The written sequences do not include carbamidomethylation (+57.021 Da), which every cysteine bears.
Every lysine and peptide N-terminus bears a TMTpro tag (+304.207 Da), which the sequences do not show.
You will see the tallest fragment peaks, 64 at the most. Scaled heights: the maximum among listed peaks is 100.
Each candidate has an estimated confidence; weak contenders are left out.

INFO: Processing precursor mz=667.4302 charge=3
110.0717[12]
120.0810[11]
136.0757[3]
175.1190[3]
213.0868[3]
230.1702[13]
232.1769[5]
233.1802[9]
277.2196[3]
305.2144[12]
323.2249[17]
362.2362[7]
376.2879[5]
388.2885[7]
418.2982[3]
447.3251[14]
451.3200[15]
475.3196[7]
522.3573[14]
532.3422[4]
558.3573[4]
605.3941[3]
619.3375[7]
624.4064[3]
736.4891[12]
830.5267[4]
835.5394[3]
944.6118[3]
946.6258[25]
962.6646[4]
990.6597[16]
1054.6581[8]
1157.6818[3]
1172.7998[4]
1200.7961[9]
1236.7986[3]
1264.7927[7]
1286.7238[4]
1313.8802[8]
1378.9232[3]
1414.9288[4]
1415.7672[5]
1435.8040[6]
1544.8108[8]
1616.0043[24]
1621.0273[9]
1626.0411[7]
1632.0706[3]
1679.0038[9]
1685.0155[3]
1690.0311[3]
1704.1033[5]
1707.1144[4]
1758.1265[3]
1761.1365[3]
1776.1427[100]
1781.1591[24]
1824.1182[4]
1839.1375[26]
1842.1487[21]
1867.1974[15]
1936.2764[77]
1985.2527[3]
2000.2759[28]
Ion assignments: 305.2144 -> cleaved tag, 362.2362 -> b1, 447.3251 -> a2, 451.3200 -> y1, 475.3196 -> b2, 522.3573 -> y2, 558.3573 -> b3-CH4SO, 605.3941 -> y3-H2O, 736.4891 -> y4, 946.6258 -> y6, 990.6597 -> b4-CH4SO, 1054.6581 -> b4, 1200.7961 -> b6-CH4SO, 1236.7986 -> a6, 1264.7927 -> b6, 1313.8802 -> b7-CH4SO, 1378.9232 -> y7, 1414.9288 -> b8-CH4SO, 1621.0273 -> y9-H2O, 2000.2759 -> p
Suggested sequence: GIM(ox)KPILTAK [0.99]
Modifications: oxidation on M3; Precursor error: +0.1 ppm; Explained intensity: 30%; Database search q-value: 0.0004; Protein: Platelet endothelial cell adhesion molecule (PECAM1, A0A9F2QZG0); Position in protein: 119-128

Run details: The sample under study is from Python bivittatus. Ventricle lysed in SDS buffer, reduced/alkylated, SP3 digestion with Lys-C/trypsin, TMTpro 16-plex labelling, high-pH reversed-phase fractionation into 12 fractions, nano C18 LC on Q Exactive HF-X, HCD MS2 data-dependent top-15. The sample: material: heart ventricle tissue; mixed: pooled feeding timepoints (TMT multiplex). Protease used: trypsin. Instrument = Q Exactive HF-X. Processing: isotope clusters collapsed and converted to charge 1; other peaks left as measured.